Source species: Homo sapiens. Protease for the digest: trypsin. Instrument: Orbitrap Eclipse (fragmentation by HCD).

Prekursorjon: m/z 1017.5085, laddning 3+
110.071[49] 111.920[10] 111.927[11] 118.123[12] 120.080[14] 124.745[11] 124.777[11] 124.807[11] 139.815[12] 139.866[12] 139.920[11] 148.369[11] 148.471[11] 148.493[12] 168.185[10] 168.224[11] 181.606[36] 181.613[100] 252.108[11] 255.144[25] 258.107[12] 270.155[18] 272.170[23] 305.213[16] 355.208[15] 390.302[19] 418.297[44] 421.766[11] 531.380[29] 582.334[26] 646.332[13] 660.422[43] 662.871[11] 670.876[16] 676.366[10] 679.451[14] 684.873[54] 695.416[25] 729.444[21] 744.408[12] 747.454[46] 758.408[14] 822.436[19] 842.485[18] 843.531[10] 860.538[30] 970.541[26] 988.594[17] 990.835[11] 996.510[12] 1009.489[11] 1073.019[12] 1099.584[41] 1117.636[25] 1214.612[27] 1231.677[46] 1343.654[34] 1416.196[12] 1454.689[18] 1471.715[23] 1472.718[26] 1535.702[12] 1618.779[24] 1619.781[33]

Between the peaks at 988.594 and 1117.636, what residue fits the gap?
The difference is 129.042, which corresponds to glutamate (E), residue mass 129.043.

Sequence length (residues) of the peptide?
Number of residues: 23.

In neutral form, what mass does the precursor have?
It is 3049.504 Da, since (m/z − 1.00728) × 3 gives that value.

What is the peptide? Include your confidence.
[TMTpro]-LLESLQENHFQEDEQFLGAVM[Oxidation]PR
Confidence: very high

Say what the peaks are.
272.170 y2; 646.332 y6; 1535.702 y13; 418.297 b1; 531.380 b2; 660.422 b3; 747.454 b4; 860.538 b5; 988.594 b6; 1117.636 b7; 1231.677 b8; 684.873 b9(2+); 758.408 b10(2+); 822.436 b11(2+); 1073.019 b15(2+); 255.144 y2-NH3; 355.208 y3-CH4SO; 582.334 y6-CH4SO; 695.416 y7-CH4SO; 842.485 y8-CH4SO; 970.541 y9-CH4SO; 1099.584 y10-CH4SO; 1214.612 y11-CH4SO; 1343.654 y12-CH4SO; 1471.715 y13-CH4SO; 1618.779 y14-CH4SO; 729.444 b4-H2O; 676.366 b9-NH3(2+); 390.302 a1; 252.108 internal-NH; 258.107 internal-QE; 110.071 imm H; 120.080 imm F; 305.213 tag ion; 1472.718 y13-CH4SO+i; 1619.781 y14-CH4SO+i

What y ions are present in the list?
y2, y6 and y13.

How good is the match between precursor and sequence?
That is an error of -3.4 ppm, since the calculated m/z is 1017.5119.